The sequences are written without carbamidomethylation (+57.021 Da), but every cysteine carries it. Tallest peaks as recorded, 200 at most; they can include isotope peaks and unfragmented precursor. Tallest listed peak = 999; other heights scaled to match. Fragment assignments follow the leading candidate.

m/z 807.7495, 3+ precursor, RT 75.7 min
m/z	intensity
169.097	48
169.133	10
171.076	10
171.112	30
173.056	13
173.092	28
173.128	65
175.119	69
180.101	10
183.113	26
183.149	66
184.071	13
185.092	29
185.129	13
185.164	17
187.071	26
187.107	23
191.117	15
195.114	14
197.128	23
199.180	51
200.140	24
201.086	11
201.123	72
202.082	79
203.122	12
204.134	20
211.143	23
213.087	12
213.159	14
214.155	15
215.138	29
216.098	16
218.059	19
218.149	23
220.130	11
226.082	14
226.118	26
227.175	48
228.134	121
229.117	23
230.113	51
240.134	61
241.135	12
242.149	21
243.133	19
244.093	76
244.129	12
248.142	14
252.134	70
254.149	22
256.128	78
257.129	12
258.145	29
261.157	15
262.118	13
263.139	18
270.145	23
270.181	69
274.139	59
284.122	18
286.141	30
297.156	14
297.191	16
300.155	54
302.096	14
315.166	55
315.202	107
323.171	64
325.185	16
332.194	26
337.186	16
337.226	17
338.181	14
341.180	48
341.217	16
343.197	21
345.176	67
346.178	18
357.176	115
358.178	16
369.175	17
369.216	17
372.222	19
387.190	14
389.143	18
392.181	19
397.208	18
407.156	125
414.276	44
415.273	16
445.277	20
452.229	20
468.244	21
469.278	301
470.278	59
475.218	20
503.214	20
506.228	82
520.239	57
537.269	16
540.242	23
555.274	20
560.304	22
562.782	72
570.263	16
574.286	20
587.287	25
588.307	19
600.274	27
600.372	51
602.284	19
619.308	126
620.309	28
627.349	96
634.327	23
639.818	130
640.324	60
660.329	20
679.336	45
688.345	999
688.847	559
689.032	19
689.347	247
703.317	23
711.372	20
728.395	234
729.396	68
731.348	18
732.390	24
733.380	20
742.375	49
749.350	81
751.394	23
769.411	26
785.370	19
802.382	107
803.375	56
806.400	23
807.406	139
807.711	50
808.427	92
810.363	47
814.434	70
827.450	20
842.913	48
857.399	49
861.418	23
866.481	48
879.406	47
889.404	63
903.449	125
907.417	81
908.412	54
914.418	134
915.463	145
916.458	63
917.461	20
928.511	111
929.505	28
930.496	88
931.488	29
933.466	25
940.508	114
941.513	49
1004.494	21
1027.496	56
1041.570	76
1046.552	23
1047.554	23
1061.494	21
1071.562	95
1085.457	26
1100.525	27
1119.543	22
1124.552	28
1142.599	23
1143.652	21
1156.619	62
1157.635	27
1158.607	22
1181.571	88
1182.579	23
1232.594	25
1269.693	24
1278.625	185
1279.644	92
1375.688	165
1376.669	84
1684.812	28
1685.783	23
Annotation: 169.10 [internal PA], 171.11 [internal LG], 173.06 [internal GD], 183.15 [internal IP-CO], 184.07 [internal SN-H2O], 185.16 [internal VI-CO], 195.11 [internal PP], 200.14 [a2], 201.12 [y2-NH3], 202.08 [internal SN], 211.14 [internal IP], 213.16 [internal VI], 216.10 [internal NE-CO], 218.15 [y2], 226.08 [internal NE-H2O], 226.12 [internal GPA], 228.13 [b2], 244.09 [internal NE], 252.13 [internal PPG], 256.13 [internal GTP], 257.13 [internal GTP 13C], 263.14 [internal YV], 286.14 [internal LGD], 297.16 [internal ISN-H2O], 297.19 [y3-H2O], 315.17 [internal ISN], 315.20 [y3], 323.17 [internal PGPA], 325.19 [internal NIP], 357.18 [b3], 358.18 [b3 13C], 372.22 [y4], 389.14 [internal NEY-H2O], 392.18 [internal EYV], 407.16 [internal NEY], 469.28 [y5], 470.28 [y5 13C], 503.21 [b4-NH3], 520.24 [b4], 537.27 [internal PGPLGD], 562.78 [y12(2+)], 602.28 [b5-NH3], 619.31 [b5], 620.31 [b5 13C], 627.35 [y7], 639.82 [y14(2+)], 640.32 [y14(2+) 13C], 679.34 [y15-H2O(2+)], 688.35 [y15(2+)], 688.85 [y15(2+) 13C], 689.35 [y15(2+) 13C2], 732.39 [b6], 742.38 [y8], 857.40 [y9], 914.42 [y10], 915.46 [b8-H2O], 916.46 [b8-H2O 13C], 917.46 [b8-H2O 13C2], 933.47 [b8], 1027.50 [y11], 1046.55 [b9], 1047.55 [b9 13C], 1124.55 [y12], 1181.57 [y13], 1182.58 [y13 13C], 1278.63 [y14], 1375.69 [y15]
Likeliest peptide: INEYVISNIPPGPLGDDGTPGPAK
Chance of being right: 0.99
Modifications: none
Molecular formula: C108H169N27O36
Calculated monoisotopic mass: 2420.2224 Da
Precursor error: +1.8 ppm
Intensity explained: 54%
From protein: Heat shock protein 70 (PANT1444_LOCUS20574, A0A7S0NFU7)
Species: Phaeocystis antarctica
Neutral mass: 2420.227 Da

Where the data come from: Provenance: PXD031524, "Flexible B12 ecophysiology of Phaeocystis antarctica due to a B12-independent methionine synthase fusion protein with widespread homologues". Source organism: Phaeocystis antarctica. The proteins underwent trypsin digestion. Analysis was carried out on Q Exactive.